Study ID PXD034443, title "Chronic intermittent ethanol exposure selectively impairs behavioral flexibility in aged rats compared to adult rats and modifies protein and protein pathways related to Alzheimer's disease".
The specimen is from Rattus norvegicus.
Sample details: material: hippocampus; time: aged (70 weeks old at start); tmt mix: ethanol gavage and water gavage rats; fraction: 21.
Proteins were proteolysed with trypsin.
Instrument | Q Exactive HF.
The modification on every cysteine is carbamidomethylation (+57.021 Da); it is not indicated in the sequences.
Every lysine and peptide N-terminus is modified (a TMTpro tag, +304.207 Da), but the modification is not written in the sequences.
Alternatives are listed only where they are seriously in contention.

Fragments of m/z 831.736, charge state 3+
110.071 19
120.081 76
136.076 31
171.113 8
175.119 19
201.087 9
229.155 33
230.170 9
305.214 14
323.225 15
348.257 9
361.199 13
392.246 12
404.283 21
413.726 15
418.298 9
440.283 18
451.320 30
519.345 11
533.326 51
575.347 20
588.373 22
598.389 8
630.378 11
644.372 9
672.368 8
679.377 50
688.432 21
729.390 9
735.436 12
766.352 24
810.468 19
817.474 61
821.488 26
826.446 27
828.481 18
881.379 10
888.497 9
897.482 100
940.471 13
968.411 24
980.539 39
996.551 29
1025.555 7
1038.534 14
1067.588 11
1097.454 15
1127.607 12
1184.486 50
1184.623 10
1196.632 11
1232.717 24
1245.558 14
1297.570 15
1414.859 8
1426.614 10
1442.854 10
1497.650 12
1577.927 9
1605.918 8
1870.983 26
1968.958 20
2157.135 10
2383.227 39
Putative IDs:
1. TLCFAVAEISESDFEEWR (secure, 98%)
PTMs: only the fixed ones; Chemical formula: C105[13C]7H166N24[15N]2O36S; Share of listed intensity explained: 39%; Bond coverage: 14 of 17; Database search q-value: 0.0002; Protein: Phospholipid-transporting ATPase (Atp8a1, A6JDA0); Order not fixed by the main ion series: T1-L2, F14-E16
Matched peaks: 175.119 (y1), 361.199 (y2), 766.352 (y5), 881.379 (y6), 968.411 (y7), 1097.454 (y8), 1184.486 (y9), 1297.570 (y10), 1426.614 (y11), 1497.650 (y12), 519.345 (b2), 679.377 (b3), 826.446 (b4), 897.482 (b5), 996.551 (b6), 1067.588 (b7), 1196.632 (b8), 120.081 (F immonium), 305.214 (cleaved tag)